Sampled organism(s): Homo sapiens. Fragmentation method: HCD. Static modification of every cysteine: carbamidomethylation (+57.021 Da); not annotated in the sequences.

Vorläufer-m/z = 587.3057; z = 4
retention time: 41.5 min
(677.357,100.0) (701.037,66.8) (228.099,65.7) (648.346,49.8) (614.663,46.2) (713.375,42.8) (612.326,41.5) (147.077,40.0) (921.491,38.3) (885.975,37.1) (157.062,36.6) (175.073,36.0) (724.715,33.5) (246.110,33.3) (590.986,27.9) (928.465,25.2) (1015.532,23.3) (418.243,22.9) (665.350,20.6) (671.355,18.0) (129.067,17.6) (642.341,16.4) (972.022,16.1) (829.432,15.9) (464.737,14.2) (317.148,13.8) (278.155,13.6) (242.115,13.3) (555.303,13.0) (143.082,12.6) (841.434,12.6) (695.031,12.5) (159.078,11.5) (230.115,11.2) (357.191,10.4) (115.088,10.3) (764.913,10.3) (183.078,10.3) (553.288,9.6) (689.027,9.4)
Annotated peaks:
418.243	y(4)
555.303	y(5)
278.155	y(5)++
612.326	y(6)
713.375	y(7)
357.191	y(7)++
841.434	y(8)
928.465	y(9)
464.737	y(9)++
764.913	y(14)++
829.432	y(15)++
553.288	y(15)+++
885.975	y(16)++
590.986	y(16)+++
921.491	y(17)++
614.663	y(17)+++
972.022	y(18)++
648.346	y(18)+++
1015.532	y(19)++
677.357	y(19)+++
701.037	y(20)+++
724.715	y(21)+++
175.073	b(2)
246.110	b(3)
317.148	b(4)
157.062	b(2)-H2O
228.099	b(3)-H2O
147.077	a(2)
115.088	int(AA-CO)
143.082	int(AA)
159.078	int(SA)
230.115	int(QT)
Possible peptides:
#1 SSAASTALERPSFLSQTGHGVSR [99%]
Modifications: none | Calculated monoisotopic mass: 2345.1724 Da | Bond coverage: 14 of 22 | Protein match: F-BAR domain only protein 1 (FCHO1, O14526) | Protein's organism: Homo sapiens